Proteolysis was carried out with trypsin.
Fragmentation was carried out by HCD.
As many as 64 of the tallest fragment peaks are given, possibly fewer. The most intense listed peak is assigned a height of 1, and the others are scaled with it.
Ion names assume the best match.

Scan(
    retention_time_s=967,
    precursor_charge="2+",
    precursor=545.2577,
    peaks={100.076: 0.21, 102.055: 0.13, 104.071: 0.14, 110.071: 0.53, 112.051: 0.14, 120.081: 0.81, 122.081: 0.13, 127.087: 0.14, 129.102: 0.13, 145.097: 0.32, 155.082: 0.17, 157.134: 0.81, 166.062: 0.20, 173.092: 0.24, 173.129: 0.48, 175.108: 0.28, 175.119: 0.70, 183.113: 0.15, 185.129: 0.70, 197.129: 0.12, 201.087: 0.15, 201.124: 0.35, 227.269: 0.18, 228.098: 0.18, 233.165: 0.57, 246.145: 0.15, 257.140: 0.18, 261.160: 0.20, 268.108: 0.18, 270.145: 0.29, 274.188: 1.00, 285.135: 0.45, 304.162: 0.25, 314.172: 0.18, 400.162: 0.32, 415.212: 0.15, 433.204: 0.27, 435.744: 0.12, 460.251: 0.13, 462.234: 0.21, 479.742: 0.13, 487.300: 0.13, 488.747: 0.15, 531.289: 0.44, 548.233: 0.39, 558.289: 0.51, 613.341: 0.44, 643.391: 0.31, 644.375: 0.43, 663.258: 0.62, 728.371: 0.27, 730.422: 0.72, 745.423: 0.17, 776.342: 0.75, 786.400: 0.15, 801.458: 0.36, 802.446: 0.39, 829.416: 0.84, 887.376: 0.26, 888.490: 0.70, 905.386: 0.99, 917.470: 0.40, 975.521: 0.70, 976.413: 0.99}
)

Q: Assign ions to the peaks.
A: y1 (175.119); y2 (304.162); y3 (433.204); y4 (548.233); y5 (663.258); y6 (776.342); y7 (905.386); b2 (185.129); b3 (314.172); y7-H2O (887.376); a2 (157.134); immonium E (102.055)

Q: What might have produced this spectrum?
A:
1. IAELDDEER (confidence 99%)

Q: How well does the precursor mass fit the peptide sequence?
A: Using the theoretical m/z of 545.2566, one obtains an error of +2.1 ppm.

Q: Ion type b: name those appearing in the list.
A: b2 and b3.

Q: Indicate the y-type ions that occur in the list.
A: y1, y2, y3, y4, y5, y6 and y7.